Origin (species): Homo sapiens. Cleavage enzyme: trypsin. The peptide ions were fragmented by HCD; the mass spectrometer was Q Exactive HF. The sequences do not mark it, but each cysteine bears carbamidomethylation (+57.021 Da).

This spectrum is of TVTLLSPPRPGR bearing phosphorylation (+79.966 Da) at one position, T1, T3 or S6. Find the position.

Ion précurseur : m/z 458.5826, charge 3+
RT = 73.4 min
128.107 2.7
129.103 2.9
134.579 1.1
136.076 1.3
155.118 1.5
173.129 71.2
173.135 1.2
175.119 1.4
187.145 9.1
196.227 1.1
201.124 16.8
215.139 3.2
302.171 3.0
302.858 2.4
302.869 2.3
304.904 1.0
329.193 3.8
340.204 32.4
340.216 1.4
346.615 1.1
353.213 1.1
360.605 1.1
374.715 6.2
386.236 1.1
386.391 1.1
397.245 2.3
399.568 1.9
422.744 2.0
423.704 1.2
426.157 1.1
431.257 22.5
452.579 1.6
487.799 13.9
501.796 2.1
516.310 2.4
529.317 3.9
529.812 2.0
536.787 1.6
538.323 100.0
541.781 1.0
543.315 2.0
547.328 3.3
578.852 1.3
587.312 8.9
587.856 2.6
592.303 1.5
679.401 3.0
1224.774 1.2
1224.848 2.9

Modified at S6: TVTLLS[Phospho]PPRPGR. For b3 at 302.171, y7++ at 423.704 and y9++ at 536.787, S6 gives a match and placement on T3 gives none. The modification must be on S6, not on T1, to fit b2 at 201.124, b3 at 302.171 and y10++ at 587.312.

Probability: 0.99
Peaks accounted for:
a2 173.129
y1 175.119
internal-TL-CO 187.145
b2 201.124
internal-TL 215.139
b3 302.171
y3 329.193
y6++ 340.204
y7-H3PO4++ 374.715
b4-H2O 397.245
y7++ 423.704
y8-H3PO4++ 431.257
precursor-H2O+++ 452.579
y9-H3PO4++ 487.799
y9++ 536.787
y10-H3PO4++ 538.323
y10++ 587.312
y11-H3PO4++ 587.856
y6 679.401